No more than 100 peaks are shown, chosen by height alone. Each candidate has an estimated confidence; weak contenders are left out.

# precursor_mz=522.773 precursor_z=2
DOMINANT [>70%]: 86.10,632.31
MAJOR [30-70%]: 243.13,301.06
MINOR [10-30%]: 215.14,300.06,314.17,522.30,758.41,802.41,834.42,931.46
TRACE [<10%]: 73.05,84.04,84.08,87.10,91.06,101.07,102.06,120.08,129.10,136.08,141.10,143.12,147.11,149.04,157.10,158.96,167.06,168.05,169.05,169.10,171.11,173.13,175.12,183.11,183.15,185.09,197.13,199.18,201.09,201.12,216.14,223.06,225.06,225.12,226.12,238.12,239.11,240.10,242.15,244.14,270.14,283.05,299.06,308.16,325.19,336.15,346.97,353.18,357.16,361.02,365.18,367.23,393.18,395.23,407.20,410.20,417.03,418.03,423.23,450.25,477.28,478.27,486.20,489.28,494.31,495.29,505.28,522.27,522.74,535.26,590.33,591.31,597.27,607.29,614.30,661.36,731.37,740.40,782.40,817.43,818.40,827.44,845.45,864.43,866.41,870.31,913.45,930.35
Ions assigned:
147.11	y1 +K
407.20	y3 +ME
535.26	y4 +Q
632.31	y5 +P
731.37	y6 +V
802.41	y7 +A
931.46	y8 +E
243.13	b2 +IE
314.17	b3 +A
129.10	y1-H2O
614.30	y5-H2O
913.45	y8-H2O
225.12	b2-H2O
395.23	b4-H2O
215.14	a2
143.12	internal AV-CO
171.11	internal AV
197.13	internal VP
201.09	internal EA
226.12	internal PQ
325.19	internal VPQ
357.16	internal PQM
486.20	internal PQME
84.04	immonium E-H2O
84.08	immonium K-NH3
86.10	immonium L/I
101.07	immonium Q
102.06	immonium E
87.10	immonium L/I isotope
216.14	a2 isotope
244.14	b2 isotope
Rank 1: IEAVPQMEK
P(correct): 99%
Runners-up: n/a
PTMs: none; Molecular formula: C45H77N11O15S; Calculated mass: 1043.5321 Da; Share of listed intensity explained: 53%; Cleavages seen: 7 of 8; Species: Nitrososphaera viennensis

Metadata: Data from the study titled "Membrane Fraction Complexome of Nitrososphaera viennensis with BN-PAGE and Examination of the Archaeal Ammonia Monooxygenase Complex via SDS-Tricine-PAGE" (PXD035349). Organism of origin: Nitrososphaera viennensis EN76. Sample details: strain: EN76; material: membrane fraction; medium: freshwater medium with ammonium chloride and pyruvate; setting: continuous bioreactor culture; extract: n-dodecyl-beta-D-maltoside solubilised membrane proteins, gel bands. Digest: trypsin. Spectrometer: Q Exactive HF. Fragments with a clear isotope pattern were recalculated as singly charged ions.